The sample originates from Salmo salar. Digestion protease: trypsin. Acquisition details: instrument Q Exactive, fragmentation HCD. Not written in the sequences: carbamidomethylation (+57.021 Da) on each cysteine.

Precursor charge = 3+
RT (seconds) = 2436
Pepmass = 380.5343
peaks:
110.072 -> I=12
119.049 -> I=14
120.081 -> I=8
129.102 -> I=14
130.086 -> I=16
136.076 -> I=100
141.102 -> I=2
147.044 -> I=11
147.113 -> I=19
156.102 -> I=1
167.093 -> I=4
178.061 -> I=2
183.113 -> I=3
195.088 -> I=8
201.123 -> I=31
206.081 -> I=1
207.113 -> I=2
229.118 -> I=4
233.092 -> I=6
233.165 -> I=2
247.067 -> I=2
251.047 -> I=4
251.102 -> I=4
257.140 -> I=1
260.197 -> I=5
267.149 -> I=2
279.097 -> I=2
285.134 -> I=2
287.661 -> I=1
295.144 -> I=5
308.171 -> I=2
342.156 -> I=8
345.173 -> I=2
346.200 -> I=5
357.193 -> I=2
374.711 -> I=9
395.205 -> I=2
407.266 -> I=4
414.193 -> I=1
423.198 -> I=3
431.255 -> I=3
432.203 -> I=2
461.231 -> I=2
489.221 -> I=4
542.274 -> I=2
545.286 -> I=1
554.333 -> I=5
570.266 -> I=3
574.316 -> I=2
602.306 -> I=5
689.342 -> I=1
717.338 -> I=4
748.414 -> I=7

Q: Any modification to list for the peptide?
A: No modifications to list.

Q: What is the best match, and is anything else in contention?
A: {"YDLGHFFIK": 0.99}

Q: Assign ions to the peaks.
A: {"110.072": "Imm-H", "120.081": "Imm-F", "129.102": "y1-H2O", "130.086": "y1-NH3", "136.076": "Imm-Y", "147.113": "y1", "167.093": "int GH-CO", "195.088": "int GH", "201.123": "int DL-CO", "229.118": "int DL", "251.102": "a2", "257.140": "int HF-CO", "260.197": "y2", "267.149": "int FF-CO", "279.097": "b2", "285.134": "int HF", "295.144": "int FF", "308.171": "int LGH", "342.156": "int GHF", "346.200": "y5 2+", "374.711": "y6 2+", "407.266": "y3", "423.198": "int DLGH", "431.255": "y7 2+", "432.203": "int HFF", "545.286": "int HFFI", "554.333": "y4", "748.414": "y6"}

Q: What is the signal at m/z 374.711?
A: At m/z 374.711: y6 2+, corresponding to the last 6 residues (GHFFIK), charge 2+.